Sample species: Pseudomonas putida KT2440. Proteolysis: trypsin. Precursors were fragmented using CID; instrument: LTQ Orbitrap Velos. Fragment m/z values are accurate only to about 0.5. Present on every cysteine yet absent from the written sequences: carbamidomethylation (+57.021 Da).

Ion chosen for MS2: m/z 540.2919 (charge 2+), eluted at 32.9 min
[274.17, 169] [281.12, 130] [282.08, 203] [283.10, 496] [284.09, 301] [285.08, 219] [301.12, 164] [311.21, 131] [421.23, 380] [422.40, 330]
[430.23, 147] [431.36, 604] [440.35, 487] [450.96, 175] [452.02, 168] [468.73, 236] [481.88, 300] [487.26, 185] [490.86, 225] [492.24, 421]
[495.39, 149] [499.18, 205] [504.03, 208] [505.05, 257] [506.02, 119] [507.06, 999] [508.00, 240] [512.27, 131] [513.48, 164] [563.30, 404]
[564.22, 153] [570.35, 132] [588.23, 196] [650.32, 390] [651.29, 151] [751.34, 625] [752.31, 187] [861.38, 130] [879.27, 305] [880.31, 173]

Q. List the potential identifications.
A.
* VTQTSAAFVR: confident, 99%

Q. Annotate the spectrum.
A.
274.17 → y2
421.23 → y3
492.24 → y4
563.30 → y5
282.08 → y5^2
650.32 → y6
751.34 → y7
879.27 → y8
440.35 → y8^2
490.86 → y9^2
430.23 → b4
588.23 → b6
861.38 → y8-H2O
311.21 → b3-H2O
499.18 → b5-H2O
301.12 → a3
564.22 → y5+i
651.29 → y6+i
752.31 → y7+i
880.31 → y8+i